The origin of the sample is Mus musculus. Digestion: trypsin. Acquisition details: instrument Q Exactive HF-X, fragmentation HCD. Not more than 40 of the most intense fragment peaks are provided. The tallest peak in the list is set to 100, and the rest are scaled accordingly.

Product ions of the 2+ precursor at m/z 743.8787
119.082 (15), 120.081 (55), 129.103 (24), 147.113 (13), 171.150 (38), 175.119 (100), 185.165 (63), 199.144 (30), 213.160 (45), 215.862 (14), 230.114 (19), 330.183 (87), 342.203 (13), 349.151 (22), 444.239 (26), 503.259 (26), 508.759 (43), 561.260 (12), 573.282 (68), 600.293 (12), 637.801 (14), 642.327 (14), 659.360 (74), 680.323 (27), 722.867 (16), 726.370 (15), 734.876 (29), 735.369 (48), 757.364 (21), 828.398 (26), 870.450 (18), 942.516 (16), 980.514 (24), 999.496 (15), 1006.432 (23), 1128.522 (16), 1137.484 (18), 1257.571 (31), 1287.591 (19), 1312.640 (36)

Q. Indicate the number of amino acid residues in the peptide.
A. 12 residues in total.

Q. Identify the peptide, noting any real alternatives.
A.
1. LVEEELDRAQER - 0.99

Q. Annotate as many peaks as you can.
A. 175.12 [y1]; 503.26 [y4]; 659.36 [y5]; 444.24 [y7 2+]; 508.76 [y8 2+]; 573.28 [y9 2+]; 637.80 [y10 2+]; 213.16 [b2]; 342.20 [b3]; 600.29 [b5]; 828.40 [b7]; 1312.64 [b11]; 642.33 [y5-NH3]; 757.36 [y6-NH3]; 870.45 [y7-NH3]; 999.50 [y8-NH3]; 1128.52 [y9-NH3]; 1257.57 [y10-NH3]; 185.17 [a2]; 734.88 [prec-H2O 2+]; 735.37 [prec-NH3 2+]

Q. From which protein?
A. Tropomyosin beta chain (Tpm2, P58774), residues 94 to 105; the same sequence is also encoded elsewhere (other genes: 3).

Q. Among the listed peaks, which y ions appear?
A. y1, y4, y5, y7, y8, y9 and y10.